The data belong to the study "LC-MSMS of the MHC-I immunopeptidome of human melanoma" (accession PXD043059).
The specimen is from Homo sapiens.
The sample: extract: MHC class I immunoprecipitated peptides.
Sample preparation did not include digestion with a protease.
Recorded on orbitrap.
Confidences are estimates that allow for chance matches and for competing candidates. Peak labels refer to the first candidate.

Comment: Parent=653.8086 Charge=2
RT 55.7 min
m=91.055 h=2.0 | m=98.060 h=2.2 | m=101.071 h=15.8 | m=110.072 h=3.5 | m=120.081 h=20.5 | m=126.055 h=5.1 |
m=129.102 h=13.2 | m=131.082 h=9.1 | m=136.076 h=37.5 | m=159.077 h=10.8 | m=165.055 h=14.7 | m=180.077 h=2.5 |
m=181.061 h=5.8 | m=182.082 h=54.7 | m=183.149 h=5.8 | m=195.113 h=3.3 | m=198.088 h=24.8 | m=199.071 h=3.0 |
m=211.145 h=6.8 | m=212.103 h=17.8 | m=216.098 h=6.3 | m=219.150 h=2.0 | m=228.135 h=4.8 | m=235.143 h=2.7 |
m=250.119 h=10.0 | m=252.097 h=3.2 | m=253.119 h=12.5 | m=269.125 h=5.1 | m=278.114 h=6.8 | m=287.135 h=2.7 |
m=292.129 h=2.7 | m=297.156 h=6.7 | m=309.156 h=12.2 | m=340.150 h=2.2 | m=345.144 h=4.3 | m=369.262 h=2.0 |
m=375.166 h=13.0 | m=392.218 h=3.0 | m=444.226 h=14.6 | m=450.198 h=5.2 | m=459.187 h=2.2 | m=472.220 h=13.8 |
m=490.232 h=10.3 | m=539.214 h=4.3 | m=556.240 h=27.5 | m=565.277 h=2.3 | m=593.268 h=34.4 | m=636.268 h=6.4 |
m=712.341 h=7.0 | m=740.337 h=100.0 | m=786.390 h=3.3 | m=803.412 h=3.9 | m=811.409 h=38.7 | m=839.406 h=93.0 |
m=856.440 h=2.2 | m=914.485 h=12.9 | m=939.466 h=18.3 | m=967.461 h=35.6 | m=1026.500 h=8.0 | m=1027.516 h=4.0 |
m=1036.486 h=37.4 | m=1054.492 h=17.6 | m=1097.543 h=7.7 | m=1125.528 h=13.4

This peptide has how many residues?
It has 11 residues.

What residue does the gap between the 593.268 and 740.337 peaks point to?
Peak-to-peak difference 147.069; matches phenylalanine (F), residue mass 147.068.

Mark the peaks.
740.337 (b6); 839.406 (b7); 182.082 (y1); 811.409 (a7); 136.076 (Y immonium); 1036.486 (b9-H2O); 967.461 (b8); 593.268 (b5); 198.088 (internal QS-H2O); 120.081 (F immonium); 939.466 (a8); 1054.492 (b9); 101.071 (Q immonium); 1125.528 (b10); 253.119 (y2); 159.077 (internal SA); 131.082 (internal SA-CO); 1026.500 (a9); 1097.543 (a10); 712.341 (a6); 216.098 (internal QS); 450.198 (y4-H2O); 269.125 (internal QSA-H2O); 228.135 (internal VQ); 287.135 (internal QSA); 565.277 (a5); 340.150 (y3)

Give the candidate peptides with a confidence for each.
RYSGEFVQSAY (prob. 99%)

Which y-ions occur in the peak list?
y1, y2 and y3.

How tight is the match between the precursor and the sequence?
The calculated value is m/z 653.8068, and the resulting error is +2.8 ppm.